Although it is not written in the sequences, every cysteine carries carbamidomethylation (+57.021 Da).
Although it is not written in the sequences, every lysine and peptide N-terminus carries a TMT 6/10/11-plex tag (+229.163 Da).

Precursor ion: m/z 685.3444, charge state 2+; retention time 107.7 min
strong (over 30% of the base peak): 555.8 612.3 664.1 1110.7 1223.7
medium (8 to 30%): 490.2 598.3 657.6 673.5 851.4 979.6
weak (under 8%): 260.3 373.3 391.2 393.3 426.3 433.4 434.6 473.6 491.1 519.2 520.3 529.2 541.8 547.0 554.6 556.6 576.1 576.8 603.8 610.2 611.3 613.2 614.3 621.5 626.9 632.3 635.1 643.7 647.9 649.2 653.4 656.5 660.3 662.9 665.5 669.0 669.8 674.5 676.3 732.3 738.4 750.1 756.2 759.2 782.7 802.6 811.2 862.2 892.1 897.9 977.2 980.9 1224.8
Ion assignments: {"260.3": "y2", "391.2": "y3", "519.2": "y4", "632.3": "y5", "393.3": "b1", "738.4": "b4", "851.4": "b5", "979.6": "b6", "1110.7": "b7", "1223.7": "b8", "676.3": "precursor-18^2", "1224.8": "b8 isotope"}
Match: YCGQLQMIQ (0.99)
Chemical formula: C56[13C]4H97N14[15N]O17S2
Explained intensity: 26%
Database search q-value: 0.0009
Protein match: Keratin, type I cytoskeletal 9 (KRT9, P35527)
Protein positions: 405-413
Measured neutral mass: 1368.674 Da
Cleavage: one end was not made by the enzyme

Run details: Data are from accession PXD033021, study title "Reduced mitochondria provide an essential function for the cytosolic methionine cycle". Taxonomy: Paratrimastix pyriformis. Experimental condition: material: cells; tmt channels: differential centrifugation subcellular fractions (LOPIT). Proteins were cut into peptides with trypsin. For these measurements the instrument was Orbitrap Fusion and fragmentation was done by CID. Fragment masses are of low resolution, good to about 0.5 m/z.